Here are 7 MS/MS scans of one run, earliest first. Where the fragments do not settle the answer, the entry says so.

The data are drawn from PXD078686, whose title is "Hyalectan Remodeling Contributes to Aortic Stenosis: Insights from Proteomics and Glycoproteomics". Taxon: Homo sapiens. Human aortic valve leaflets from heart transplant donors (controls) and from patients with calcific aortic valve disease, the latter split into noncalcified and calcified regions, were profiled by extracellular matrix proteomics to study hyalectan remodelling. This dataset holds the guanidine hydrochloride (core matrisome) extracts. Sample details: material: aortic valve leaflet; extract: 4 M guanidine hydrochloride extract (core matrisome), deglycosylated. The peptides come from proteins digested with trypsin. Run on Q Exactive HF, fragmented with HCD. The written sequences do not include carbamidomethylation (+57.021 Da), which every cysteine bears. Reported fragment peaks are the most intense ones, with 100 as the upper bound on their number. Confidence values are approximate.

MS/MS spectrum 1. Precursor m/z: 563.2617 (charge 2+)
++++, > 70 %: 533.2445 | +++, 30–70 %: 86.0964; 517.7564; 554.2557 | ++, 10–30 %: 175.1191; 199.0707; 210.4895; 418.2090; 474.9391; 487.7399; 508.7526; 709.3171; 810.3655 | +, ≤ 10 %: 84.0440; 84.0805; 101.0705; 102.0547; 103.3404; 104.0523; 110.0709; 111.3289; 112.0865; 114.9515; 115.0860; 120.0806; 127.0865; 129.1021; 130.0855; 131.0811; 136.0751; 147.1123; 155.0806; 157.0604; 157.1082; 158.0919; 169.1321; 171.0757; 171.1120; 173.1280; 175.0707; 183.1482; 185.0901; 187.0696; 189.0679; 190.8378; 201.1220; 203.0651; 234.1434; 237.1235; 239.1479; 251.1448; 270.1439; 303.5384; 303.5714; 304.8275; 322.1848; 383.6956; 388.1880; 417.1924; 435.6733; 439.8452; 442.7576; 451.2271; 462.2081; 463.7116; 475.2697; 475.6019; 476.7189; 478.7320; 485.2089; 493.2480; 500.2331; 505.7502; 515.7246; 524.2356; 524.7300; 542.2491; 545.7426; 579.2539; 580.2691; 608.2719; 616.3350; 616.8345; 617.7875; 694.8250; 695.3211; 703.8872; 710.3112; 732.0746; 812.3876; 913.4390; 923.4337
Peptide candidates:
#1 SDLTEEEFR, 85%
Modifications: none; Elemental formula: C47H72N12O20; Share of listed intensity explained: 30%; Organism: Homo sapiens
Peaks accounted for: immonium E-H2O = 84.0440, immonium L/I = 86.0964, immonium E = 102.0547, immonium R-NH3 = 112.0865, immonium F = 120.0806, y1-H2O+ = 157.1082, y1-NH3+ = 158.0919, a2+ = 175.0707, y1+ = 175.1191, b2+ = 203.0651, y2+ = 322.1848, b4+ = 417.1924, y3+ = 451.2271, parent-H2O++ = 554.2557, y4+ = 580.2691, y5+ = 709.3171, y6+ = 810.3655, y7+ = 923.4337

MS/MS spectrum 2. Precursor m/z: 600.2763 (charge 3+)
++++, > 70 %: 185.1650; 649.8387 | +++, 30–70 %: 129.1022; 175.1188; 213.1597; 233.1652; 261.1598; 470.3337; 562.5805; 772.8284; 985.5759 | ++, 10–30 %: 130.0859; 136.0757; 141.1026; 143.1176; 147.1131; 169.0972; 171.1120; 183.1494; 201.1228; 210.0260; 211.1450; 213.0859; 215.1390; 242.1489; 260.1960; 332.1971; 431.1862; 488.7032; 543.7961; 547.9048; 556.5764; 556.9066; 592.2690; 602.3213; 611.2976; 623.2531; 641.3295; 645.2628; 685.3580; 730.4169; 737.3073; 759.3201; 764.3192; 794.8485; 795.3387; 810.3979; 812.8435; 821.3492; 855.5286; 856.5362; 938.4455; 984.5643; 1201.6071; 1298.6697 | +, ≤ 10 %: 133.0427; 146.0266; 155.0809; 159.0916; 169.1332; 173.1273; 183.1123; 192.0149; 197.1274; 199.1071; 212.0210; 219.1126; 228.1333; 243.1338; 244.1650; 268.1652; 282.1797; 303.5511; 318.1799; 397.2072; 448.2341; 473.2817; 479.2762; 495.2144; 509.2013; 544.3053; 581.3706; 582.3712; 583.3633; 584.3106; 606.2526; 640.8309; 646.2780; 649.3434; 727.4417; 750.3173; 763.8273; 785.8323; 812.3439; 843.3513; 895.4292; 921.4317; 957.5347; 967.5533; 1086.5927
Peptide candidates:
#1 LPAVEPTDQAQYLCR and a calcium ion in place of two protons (+37.947 Da), position not fixed by the fragments, 90%
Organism: Homo sapiens
Peaks accounted for: immonium C(cam) = 133.0427, immonium Y = 136.0757, y1+ = 175.1188, a2+ = 183.1494, b2+ = 211.1450, b3+ = 282.1797, y3+ = 448.2341, y14+++ = 562.5805, y4+ = 611.2976, y10++ = 645.2628, y12-H2O++ = 750.3173, y12++ = 759.3201, y13-H2O++ = 785.8323, y13++ = 794.8485, y6+ = 810.3979, y14++ = 843.3513, y7-NH3+ = 921.4317, y7+ = 938.4455

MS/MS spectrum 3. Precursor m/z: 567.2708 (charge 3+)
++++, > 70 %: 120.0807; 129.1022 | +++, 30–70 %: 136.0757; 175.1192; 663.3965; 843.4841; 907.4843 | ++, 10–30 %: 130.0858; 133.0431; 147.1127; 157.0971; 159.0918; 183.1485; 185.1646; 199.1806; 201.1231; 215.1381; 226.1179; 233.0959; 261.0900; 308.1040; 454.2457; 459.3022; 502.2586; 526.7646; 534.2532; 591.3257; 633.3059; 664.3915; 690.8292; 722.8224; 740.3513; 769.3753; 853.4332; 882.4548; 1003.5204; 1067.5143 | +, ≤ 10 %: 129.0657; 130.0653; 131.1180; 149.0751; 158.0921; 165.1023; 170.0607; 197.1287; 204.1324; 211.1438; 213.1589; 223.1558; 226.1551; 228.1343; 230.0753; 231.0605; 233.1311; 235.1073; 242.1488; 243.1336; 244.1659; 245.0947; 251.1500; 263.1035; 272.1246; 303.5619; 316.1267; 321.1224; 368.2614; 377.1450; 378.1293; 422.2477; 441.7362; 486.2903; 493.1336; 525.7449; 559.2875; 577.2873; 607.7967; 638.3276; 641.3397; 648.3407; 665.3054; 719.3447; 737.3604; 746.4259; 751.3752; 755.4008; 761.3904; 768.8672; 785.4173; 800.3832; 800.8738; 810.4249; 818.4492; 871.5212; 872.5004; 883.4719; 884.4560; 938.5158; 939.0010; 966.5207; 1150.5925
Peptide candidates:
#1 VGVN(deam)DFCPM(ox)GFGVKR, 95%
Modifications: deamidation on N4 and oxidation on M9; Elemental formula: C74H114N20O22S2; Share of listed intensity explained: 51%; Organism: Homo sapiens
Peaks accounted for: immonium F = 120.0807, a2+ = 129.1022, immonium C(cam) = 133.0431, b2+ = 157.0971, y1-NH3+ = 158.0921, y1+ = 175.1192, int. GVN(deam) = 272.1246, int. N(deam)DF = 378.1293, y8-CH4SO++ = 422.2477, y8++ = 454.2457, y4+ = 459.3022, y9-CH4SO++ = 502.2586, y9-NH3++ = 525.7449, y9++ = 534.2532, y10++ = 607.7967, y11-CH4SO++ = 633.3059, y6+ = 663.3965, y11++ = 665.3054, y12++ = 722.8224, y14-CH4SO++ = 768.8672, y14++ = 800.8738, y7+ = 810.4249, y8-CH4SO+ = 843.4841, y8+ = 907.4843, y9-CH4SO+ = 1003.5204, y9+ = 1067.5143

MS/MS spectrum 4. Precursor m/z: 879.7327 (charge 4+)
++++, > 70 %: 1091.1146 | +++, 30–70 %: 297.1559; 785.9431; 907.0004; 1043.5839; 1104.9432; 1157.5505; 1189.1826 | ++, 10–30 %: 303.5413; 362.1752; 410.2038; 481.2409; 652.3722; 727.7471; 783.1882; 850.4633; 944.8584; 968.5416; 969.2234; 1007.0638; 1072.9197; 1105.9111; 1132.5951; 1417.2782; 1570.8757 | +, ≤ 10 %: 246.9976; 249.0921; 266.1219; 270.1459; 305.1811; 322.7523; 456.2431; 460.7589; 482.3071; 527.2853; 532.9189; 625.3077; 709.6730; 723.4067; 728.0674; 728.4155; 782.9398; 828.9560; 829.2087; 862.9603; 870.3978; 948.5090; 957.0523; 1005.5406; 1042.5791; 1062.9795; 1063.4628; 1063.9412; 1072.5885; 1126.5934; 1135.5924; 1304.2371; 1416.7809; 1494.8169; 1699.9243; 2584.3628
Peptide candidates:
#1 TTPSPQAPETKPVPATVLEPVTLRPEASTTLASK selected as M+1, 90%
Modifications: none; Elemental formula: C155H260N40O52; Share of listed intensity explained: 67%; Organism: Homo sapiens
Peaks accounted for: int. PAT = 270.1459, int. PQA = 297.1559, y3+ = 305.1811, int. PSPQ = 410.2038, int. PETK = 456.2431, int. PSPQA = 481.2409, y21+++ = 727.7471, y14-H2O++ = 728.4155, y15++ = 785.9431, y32++++ = 828.9560, y32++++ isotope = 829.2087, y16++ = 850.4633, y17++ = 907.0004, y27+++ = 944.8584, y28+++ = 968.5416, y19++ = 1007.0638, y20++ = 1042.5791, y30+++ = 1043.5839, y31+++ = 1072.5885, y31+++ isotope = 1072.9197, y21++ = 1091.1146, y32+++ = 1104.9432, y23++ = 1189.1826, y27++ = 1416.7809, y27++ isotope = 1417.2782, y15+ = 1570.8757, y16+ = 1699.9243

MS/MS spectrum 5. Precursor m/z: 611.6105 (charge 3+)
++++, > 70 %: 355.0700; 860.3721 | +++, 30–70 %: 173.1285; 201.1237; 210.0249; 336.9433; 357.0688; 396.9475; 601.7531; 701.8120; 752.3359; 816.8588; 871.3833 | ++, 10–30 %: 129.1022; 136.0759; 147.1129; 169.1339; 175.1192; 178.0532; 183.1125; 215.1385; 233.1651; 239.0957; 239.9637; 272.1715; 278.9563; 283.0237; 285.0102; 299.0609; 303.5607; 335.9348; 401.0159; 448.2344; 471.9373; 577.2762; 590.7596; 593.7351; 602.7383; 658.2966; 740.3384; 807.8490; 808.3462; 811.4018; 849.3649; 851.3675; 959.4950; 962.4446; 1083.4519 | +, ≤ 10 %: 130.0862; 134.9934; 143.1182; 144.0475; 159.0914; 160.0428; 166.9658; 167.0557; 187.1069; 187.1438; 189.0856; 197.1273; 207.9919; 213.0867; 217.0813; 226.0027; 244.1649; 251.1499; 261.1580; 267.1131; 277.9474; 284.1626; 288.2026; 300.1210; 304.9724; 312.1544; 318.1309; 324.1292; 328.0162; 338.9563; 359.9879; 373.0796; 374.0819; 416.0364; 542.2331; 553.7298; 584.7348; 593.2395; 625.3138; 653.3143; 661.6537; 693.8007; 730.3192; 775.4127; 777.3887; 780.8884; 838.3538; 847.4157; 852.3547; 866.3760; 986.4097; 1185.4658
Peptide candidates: unidentified

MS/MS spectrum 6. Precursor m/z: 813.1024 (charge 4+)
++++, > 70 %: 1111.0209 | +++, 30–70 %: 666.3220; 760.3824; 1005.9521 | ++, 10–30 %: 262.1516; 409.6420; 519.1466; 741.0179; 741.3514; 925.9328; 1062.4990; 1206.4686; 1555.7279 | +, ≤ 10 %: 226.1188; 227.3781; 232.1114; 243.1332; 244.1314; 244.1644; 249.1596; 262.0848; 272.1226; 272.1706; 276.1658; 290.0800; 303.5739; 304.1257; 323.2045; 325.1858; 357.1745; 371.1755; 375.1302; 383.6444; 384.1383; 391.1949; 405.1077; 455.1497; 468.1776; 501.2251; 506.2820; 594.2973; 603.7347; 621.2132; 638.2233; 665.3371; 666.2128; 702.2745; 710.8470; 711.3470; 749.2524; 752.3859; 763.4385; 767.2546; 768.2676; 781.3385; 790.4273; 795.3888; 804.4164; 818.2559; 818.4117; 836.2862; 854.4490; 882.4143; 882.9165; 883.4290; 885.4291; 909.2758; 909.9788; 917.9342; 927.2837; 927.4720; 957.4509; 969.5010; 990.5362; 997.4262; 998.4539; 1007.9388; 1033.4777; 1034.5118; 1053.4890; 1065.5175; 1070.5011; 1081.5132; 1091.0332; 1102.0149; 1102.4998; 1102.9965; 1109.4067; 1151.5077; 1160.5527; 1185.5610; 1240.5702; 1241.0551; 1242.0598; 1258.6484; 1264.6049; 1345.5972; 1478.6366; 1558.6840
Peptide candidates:
#1 CEDGGFTCVPLCSEDVRLPSWDCPHPR selected as M+3, 99%
Modifications: only the fixed ones; Elemental formula: C136H204N40O45S4; Share of listed intensity explained: 63%; Organism: Homo sapiens
Peaks accounted for: a2+ = 262.0848, y2+ = 272.1706, b2+ = 290.0800, int. PLC = 371.1755, b3+ = 405.1077, y4+ = 506.2820, b5+ = 519.1466, a6+ = 638.2233, b6+ = 666.2128, y5+ = 666.3220, int. PLCSED = 702.2745, y11++ = 710.8470, y11++ isotope = 711.3470, y18+++ = 741.0179, y18+++ isotope = 741.3514, b7-H2O+ = 749.2524, y12++ = 760.3824, b7+ = 767.2546, y6+ = 781.3385, y14++ = 882.4143, y14++ isotope = 882.9165, b8-H2O+ = 909.2758, y15++ = 925.9328, b8+ = 927.2837, y16-NH3++ = 997.4262, y16++ = 1005.9521, y17-H2O++ = 1053.4890, y17++ = 1062.4990, y18-H2O++ = 1102.0149, y18-NH3++ = 1102.4998, y18-NH3++ isotope = 1102.9965, y18++ = 1111.0209, y9+ = 1151.5077, y19++ = 1160.5527, y20++ = 1240.5702, y10+ = 1264.6049

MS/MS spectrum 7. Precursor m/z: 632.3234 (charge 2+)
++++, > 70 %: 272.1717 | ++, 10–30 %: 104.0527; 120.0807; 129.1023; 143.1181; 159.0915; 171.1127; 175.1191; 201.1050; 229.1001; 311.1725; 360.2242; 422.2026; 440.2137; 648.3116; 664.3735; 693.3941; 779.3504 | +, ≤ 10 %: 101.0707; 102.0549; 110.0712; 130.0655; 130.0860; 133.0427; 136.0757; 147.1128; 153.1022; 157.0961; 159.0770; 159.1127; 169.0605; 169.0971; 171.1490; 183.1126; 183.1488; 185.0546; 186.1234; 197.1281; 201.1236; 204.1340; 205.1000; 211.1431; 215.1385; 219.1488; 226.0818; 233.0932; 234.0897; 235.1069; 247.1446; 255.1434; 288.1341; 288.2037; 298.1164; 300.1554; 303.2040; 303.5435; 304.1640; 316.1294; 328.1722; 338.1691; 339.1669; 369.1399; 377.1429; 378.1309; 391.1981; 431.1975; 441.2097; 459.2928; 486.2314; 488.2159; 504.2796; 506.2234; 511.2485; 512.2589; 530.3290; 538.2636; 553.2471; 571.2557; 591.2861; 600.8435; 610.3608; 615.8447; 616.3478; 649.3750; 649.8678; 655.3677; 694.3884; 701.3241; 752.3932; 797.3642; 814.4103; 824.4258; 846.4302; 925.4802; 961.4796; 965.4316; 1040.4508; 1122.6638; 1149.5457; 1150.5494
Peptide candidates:
#1 AN(-nh3)GITMYAVGVGK, 70%
Peaks accounted for: immonium M = 104.0527, y1-H2O+ = 129.1023, y1-NH3+ = 130.0860, immonium Y = 136.0757, y1+ = 147.1128, b2+ = 169.0605, y2-H2O+ = 186.1234, y2+ = 204.1340, b3+ = 226.0818, y3+ = 303.2040, a4+ = 311.1725, b4+ = 339.1669, y4+ = 360.2242, int. YAVG = 391.1981, b5-H2O+ = 422.2026, b5+ = 440.2137, y5+ = 459.2928, y6+ = 530.3290, b6-H2O+ = 553.2471, b6+ = 571.2557, y7+ = 693.3941, y8+ = 824.4258, y9+ = 925.4802